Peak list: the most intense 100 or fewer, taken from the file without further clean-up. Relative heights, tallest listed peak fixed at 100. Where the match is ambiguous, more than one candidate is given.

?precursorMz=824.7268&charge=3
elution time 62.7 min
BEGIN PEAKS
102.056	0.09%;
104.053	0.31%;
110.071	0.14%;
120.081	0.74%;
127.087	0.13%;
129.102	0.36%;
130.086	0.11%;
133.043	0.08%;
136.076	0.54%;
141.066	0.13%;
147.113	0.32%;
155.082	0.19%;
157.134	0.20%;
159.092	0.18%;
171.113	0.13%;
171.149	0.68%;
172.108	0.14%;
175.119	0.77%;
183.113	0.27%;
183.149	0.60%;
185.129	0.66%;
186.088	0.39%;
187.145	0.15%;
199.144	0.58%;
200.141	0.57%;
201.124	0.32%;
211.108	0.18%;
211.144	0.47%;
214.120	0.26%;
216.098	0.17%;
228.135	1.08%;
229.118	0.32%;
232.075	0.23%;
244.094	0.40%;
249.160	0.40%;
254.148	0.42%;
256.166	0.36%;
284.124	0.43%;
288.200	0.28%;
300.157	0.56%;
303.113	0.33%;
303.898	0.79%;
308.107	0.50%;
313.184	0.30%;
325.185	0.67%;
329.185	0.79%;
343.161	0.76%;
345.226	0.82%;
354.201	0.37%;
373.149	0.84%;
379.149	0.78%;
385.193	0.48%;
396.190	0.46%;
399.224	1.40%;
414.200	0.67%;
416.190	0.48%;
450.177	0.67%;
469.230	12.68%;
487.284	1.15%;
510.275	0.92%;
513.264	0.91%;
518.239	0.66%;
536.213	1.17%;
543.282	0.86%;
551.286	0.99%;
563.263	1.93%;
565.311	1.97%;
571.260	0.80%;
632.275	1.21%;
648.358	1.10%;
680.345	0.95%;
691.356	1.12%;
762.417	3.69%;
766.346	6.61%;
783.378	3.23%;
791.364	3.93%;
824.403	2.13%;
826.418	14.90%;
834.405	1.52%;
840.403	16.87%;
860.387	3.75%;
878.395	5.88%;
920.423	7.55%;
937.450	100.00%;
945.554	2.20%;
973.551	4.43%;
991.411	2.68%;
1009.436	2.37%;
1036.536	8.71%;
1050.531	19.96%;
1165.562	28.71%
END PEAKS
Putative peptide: LAAC[Carbamidomethyl]FLDSMANLDLPGW[Dioxidation]GYGIR
Estimated confidence: possible, 40%
Other possibilities: something unlisted (possible, 60%)
Fragment assignments: 104.053: immonium M, 120.081: immonium F, 127.087: internal PG-CO, 133.043: immonium C(cam), 136.076: immonium Y, 155.082: internal PG, 157.134: a(2), 159.092: immonium W, 171.113: internal GI, 175.119: y(1), 183.149: internal LP-CO, 185.129: b(2), 186.088: internal AN, 200.141: internal NL-CO, 201.124: internal LD-CO, 211.144: internal LP, 228.135: internal NL, 229.118: internal LD, 232.075: internal AC[Carbamidomethyl], 256.166: b(3), 288.200: y(2), 303.113: internal AAC[Carbamidomethyl], 308.107: internal C[Carbamidomethyl]F, 343.161: internal NLD, 345.226: y(3), 373.149: internal PGW[Dioxidation], 414.200: internal ANLD, 416.190: b(4), 450.177: internal AAC[Carbamidomethyl]F, 469.230: y(8)++, 536.213: internal C[Carbamidomethyl]FLD, 563.263: b(5), 565.311: y(5), 766.346: y(6)-NH3, 783.378: y(6), 791.364: b(7), 840.403: y(7), 860.387: b(8)-H2O, 878.395: b(8), 920.423: y(8)-NH3, 937.450: y(8), 1009.436: b(9), 1050.531: y(9), 1165.562: y(10)

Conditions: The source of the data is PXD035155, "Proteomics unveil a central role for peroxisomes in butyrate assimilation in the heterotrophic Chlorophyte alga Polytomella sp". The sample under study is from Polytomella sp. SAG 198.80. The digestion used trypsin. The experiment used Q Exactive HF as its mass spectrometer.